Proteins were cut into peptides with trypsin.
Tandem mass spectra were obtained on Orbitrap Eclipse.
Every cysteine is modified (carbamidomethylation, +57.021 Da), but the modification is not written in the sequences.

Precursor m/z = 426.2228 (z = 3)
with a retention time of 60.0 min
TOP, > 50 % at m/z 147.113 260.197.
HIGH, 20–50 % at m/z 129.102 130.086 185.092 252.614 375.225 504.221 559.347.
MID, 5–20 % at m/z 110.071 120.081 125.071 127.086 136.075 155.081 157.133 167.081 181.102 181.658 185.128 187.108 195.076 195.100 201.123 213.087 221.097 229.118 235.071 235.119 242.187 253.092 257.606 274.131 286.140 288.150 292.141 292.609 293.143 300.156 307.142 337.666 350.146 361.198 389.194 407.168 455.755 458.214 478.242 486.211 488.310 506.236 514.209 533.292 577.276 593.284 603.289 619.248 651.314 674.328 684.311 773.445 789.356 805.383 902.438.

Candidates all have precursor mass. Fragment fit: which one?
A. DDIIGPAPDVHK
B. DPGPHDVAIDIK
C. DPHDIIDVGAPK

Select B (DPGPHDVAIDIK).

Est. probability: 99%
Annotation:
147.113 y1
260.197 y2
375.225 y3
488.310 y4
559.347 y5
773.445 y7
455.755 y8++
213.087 b2
504.221 b5
252.614 b5++
619.248 b6
789.356 b8
902.438 b9
129.102 y1-H2O
130.086 y1-NH3
242.187 y2-H2O
195.076 b2-H2O
486.211 b5-H2O
185.092 a2
127.086 int PG-CO
155.081 int PG
157.133 int AI-CO
185.128 int AI
201.123 int ID-CO
229.118 int ID
235.119 int PH
253.092 int HD
286.140 int DVA
292.141 int GPH
300.156 int AID
350.146 int PHD
389.194 int PGPH
407.168 int GPHD
603.289 int PGPHDV
110.071 imm(H)